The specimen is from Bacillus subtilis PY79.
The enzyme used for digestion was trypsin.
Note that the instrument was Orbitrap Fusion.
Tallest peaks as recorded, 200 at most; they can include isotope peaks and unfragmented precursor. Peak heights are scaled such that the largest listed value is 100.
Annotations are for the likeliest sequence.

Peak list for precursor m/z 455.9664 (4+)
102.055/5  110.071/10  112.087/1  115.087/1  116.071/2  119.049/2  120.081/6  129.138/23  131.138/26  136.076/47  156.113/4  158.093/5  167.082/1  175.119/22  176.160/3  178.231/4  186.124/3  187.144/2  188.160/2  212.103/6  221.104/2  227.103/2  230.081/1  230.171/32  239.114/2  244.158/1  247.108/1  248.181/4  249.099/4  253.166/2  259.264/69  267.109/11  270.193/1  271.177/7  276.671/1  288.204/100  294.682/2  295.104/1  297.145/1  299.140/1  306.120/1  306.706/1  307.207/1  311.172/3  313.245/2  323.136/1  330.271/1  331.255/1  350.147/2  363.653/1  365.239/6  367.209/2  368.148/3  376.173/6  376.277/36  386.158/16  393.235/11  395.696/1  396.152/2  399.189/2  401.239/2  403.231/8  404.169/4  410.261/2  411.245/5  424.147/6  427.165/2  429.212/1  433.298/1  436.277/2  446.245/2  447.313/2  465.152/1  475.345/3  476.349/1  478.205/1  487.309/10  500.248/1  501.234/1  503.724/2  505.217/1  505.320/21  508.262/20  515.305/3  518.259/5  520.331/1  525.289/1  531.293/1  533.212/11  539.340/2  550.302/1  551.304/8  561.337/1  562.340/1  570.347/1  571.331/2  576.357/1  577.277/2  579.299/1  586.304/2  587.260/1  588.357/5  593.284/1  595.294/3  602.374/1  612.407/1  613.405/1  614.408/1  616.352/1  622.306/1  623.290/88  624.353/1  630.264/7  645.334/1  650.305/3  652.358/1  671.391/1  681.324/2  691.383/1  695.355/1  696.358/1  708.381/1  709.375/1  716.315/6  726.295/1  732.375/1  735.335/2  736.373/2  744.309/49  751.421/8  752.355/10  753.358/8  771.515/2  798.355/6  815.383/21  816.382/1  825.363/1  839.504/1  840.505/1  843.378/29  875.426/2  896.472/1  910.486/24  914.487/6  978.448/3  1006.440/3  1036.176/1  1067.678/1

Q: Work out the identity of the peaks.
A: y1 376.28, y2 505.32, y2^2 253.17, y3 652.36, b2 267.11, b3 404.17, b4 533.21, b5 630.26, b6 744.31, b7 843.38, b8 1006.44, b8^2 503.72, y2-H2O 487.31, y2-H2O^2 244.16, y3-CH4SO 588.36, y4-CH4SO 751.42, y5-CH4SO 914.49, b2-H2O 249.10, b3-H2O 386.16, b6-H2O 726.30, b6-H2O^2 363.65, b7-H2O 825.36, a2 239.11, a3 376.17, a4 505.22, a6 716.32, a7 815.38, a8 978.45, int. PNV 311.17, int. EHE 396.15, int. HEPN 478.21, E immonium 102.06, H immonium 110.07, Y immonium 136.08, tag ion 230.17, reporter 129.14, reporter 131.14, a7 13C 816.38

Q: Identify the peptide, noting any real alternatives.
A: HEHEPNVYYM[+15.9949]EK[+229.1629], probability 0.99